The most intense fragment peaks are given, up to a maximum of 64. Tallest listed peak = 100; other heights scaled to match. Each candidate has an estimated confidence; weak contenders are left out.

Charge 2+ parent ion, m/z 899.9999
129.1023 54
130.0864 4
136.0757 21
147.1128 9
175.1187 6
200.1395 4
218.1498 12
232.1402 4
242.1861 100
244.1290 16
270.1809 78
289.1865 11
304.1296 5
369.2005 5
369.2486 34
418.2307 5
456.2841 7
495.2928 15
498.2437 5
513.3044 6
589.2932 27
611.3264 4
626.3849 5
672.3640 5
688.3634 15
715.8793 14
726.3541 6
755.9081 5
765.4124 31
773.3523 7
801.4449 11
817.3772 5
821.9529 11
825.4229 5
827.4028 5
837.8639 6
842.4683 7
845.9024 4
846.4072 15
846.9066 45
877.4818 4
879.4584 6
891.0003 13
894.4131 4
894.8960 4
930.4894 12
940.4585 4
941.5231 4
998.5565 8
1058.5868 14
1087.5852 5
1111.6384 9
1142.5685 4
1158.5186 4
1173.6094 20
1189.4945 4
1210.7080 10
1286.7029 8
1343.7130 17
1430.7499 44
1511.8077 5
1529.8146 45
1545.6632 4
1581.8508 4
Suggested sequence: [Carbamidomethyl]-VIVSGIDKELVGNEAAK
Confidence: favoured
Fragment annotation: y1 +K 147.1128; y2 +A 218.1498; y3 +A 289.1865; y4 +E 418.2307; y6 +GN 589.2932; y7 +V 688.3634; y8 +L 801.4449; y9 +E 930.4894; y10 +K 1058.5868; y11 +D 1173.6094; y12 +I 1286.7029; y13 +G 1343.7130; y13++ 672.3640; y14 +S 1430.7499; y14++ 715.8793; y15 +V 1529.8146; y15++ 765.4124; y16++ +I 821.9529; b2 +[Carbamidomethyl]-VI 270.1809; b3 +V 369.2486; b4 +S 456.2841; b5 +G 513.3044; b6 +I 626.3849; b9 +DKE 998.5565; b10 +L 1111.6384; b11 +V 1210.7080; b14++ +GNE 755.9081; b15 +A 1581.8508; y1-NH3 130.0864; y2-H2O 200.1395; y15-H2O 1511.8077; b5-H2O 495.2928; a1 129.1023; a2 242.1861; precursor-H2O++ 891.0003; internal DK 244.1290

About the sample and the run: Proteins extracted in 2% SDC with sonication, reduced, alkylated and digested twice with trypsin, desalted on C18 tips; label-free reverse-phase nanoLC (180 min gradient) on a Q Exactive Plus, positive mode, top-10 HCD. Sample conditions: organism: Synechococcus; treatment: cyanophage infection. The peptides come from proteins digested with trypsin. For these spectra the fragmentation method was HCD.